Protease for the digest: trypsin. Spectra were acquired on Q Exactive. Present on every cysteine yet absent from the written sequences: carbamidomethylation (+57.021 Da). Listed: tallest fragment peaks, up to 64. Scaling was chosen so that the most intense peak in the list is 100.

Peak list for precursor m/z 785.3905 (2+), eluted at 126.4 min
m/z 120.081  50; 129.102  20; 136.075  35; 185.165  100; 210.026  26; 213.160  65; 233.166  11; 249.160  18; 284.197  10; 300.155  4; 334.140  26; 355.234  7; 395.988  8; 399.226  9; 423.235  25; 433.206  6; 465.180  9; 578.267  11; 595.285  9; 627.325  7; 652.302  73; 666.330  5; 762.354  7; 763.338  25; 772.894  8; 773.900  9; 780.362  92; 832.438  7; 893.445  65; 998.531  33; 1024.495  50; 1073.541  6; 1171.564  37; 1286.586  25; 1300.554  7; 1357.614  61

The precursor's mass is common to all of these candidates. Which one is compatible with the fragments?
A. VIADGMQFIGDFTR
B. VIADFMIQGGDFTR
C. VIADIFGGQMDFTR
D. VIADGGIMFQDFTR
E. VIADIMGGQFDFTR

Choose B, VIADFMIQGGDFTR. Matched fragment ions of the b and y series: 8 for A, 12 for B, 7 for C, 8 for D and 7 for E.

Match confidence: 0.99
Marked peaks: 423.235 [y3]; 595.285 [y5]; 652.302 [y6]; 780.362 [y7]; 893.445 [y8]; 1024.495 [y9]; 1171.564 [y10]; 1286.586 [y11]; 1357.614 [y12]; 213.160 [b2]; 284.197 [b3]; 399.226 [b4]; 578.267 [y5-NH3]; 762.354 [y7-H2O]; 763.338 [y7-NH3]; 185.165 [a2]; 300.155 [IAD internal]; 334.140 [ADF internal]; 465.180 [ADFM internal]; 120.081 [immonium F]